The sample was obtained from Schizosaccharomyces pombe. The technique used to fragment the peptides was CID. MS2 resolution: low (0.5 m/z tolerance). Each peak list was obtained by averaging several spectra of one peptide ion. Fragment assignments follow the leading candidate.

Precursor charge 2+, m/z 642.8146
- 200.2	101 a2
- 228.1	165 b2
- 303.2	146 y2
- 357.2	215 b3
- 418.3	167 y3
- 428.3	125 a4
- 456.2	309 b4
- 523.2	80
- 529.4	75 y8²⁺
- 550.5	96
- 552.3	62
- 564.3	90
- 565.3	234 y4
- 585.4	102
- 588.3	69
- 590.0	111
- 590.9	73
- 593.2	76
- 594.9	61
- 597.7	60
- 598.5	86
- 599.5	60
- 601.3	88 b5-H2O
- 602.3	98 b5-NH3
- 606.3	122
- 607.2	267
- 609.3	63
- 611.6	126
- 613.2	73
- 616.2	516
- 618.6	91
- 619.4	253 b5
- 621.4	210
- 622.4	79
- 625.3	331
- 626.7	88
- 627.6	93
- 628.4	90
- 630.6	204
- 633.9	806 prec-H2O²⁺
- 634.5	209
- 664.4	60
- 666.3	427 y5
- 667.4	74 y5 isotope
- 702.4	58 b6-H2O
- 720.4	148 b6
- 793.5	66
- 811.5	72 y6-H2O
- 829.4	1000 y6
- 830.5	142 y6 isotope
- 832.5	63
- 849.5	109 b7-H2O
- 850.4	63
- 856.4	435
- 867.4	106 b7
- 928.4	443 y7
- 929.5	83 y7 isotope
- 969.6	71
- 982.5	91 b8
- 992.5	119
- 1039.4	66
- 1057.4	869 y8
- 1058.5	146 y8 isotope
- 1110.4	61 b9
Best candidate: NIEVYTFDQR, 0.99
Mods: none | Molecular formula: C57H85N15O19 | Calculated monoisotopic mass: 1283.6146 Da | Share of listed intensity explained: 59% | Backbone bonds with an ion: 8 of 9 | Protein: Putative monoglyceride lipase (mgl1, O94305)